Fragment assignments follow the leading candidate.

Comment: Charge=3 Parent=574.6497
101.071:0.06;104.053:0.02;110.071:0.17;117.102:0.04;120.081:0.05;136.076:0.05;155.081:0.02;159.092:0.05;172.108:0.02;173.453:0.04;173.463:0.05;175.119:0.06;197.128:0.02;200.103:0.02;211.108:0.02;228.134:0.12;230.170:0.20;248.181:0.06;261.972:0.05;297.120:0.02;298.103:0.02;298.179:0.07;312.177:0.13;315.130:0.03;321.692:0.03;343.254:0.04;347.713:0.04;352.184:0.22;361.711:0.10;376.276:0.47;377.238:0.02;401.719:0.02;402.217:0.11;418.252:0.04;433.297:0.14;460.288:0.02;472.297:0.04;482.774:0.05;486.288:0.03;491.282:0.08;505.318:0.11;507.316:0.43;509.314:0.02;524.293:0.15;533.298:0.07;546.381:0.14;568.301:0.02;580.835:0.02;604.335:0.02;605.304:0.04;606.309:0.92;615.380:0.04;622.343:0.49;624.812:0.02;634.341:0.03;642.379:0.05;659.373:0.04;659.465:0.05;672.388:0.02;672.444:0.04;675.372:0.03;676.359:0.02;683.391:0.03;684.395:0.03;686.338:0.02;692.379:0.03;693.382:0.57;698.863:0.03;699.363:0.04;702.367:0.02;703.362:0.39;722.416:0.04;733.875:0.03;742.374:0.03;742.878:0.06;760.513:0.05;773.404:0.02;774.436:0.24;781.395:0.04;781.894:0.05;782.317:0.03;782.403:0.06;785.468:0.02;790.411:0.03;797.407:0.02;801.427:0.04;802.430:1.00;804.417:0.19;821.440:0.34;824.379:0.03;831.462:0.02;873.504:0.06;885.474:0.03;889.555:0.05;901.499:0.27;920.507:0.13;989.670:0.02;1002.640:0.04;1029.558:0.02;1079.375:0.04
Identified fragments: 376.276 is y1 +K[+229.1629], 507.316 is y2 +M, 622.343 is y3 +D, 693.382 is y4 +A, 821.440 is y5 +Q, 920.507 is y6 +V, 377.238 is b1 +[+229.1629]-F, 491.282 is b2 +N, 606.309 is b3 +D, 703.362 is b4 +P, 802.430 is b5 +V, 901.499 is b6 +V, 1029.558 is b7 +Q, 604.335 is y3-H2O, 675.372 is y4-H2O, 676.359 is y4-NH3, 804.417 is y5-NH3, 402.217 is y5-H2O²⁺, 686.338 is b4-NH3, 774.436 is a5, 873.504 is a6, 172.108 is int QA-CO, 197.128 is int PV, 200.103 is int QA, 228.134 is int VQ, 315.130 is int QAD, 101.071 is imm. Q, 104.053 is imm. M, 120.081 is imm. F, 230.170 is tag ion
Likeliest peptide: [+229.1629]-FNDPVVQADMK[+229.1629]
How sure: very high, 99%
Modifications: a TMT 6/10/11-plex tag on the N-terminus and a TMT 6/10/11-plex tag on K11
Precursor error: +2.8 ppm
Share of listed intensity explained: 65%
Backbone bonds with an ion: 10 of 10
From protein: Heat shock 70 kDa protein 1-like (HSPA1L, P34931)
Position in protein: 80-90
Order not shown by the fragments: none
Probably mixed in: [+229.1629]-QQHVIETLIGK[+229.1629] [z=3] - 433.297 is y2, 486.288 is b2, 546.381 is y3, 659.465 is y4, 722.416 is b4, 760.513 is y5, 889.555 is y6, 1002.640 is y7

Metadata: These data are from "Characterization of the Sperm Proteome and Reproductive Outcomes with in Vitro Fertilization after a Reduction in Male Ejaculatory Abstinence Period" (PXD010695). The sample is from Homo sapiens. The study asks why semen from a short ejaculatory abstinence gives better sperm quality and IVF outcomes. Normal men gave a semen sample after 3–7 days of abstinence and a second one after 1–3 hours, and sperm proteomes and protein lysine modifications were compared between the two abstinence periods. Proteins were proteolysed with trypsin. Acquired on Orbitrap Fusion with HCD.